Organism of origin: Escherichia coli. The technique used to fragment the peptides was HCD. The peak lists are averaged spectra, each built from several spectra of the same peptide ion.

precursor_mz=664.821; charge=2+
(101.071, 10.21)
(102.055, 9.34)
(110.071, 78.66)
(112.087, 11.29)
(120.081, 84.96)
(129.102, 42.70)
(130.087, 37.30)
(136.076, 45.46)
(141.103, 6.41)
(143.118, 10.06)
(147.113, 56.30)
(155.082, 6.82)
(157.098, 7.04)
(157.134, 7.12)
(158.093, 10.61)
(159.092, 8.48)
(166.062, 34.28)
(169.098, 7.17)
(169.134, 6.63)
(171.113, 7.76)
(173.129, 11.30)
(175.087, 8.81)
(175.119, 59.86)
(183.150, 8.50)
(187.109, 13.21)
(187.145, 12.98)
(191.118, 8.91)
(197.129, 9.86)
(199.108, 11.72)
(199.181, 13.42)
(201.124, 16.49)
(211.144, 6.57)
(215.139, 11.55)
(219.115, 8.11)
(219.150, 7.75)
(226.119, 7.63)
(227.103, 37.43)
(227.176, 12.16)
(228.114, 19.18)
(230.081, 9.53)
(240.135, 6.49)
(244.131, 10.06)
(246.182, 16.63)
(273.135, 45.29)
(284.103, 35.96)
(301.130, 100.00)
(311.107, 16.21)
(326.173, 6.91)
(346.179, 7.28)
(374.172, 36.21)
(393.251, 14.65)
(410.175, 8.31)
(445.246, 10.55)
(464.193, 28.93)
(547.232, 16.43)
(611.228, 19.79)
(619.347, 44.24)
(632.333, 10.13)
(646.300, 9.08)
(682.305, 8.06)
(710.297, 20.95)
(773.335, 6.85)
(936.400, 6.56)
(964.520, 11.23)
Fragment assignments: 147.113 y1, 246.182 y2, 393.251 y3, 619.347 y5, 301.130 b2, 464.193 b3, 611.228 b4, 710.297 b5, 936.400 b7, 129.102 y1-H2O, 130.087 y1-NH3, 964.520 y8-CH4SO, 547.232 b4-CH4SO, 646.300 b5-CH4SO, 273.135 a2, 682.305 a5, 169.134 int VP-CO, 197.129 int VP, 199.108 int PE-CO, 227.103 int PE, 311.107 int YM[Oxidation], 326.173 int VPE, 374.172 int PEF, 410.175 int YM[Oxidation]V, 102.055 E immonium, 110.071 H immonium, 120.081 F immonium, 136.076 Y immonium
ID: YHYM[Oxidation]VPEFVK (high)
Monoisotopic mass: 1327.6271 Da | Share of listed intensity explained: 65% | Bond coverage: 7 of 9 | Species: Escherichia coli | Residues the ladder does not order: Y1-H2, P6-E7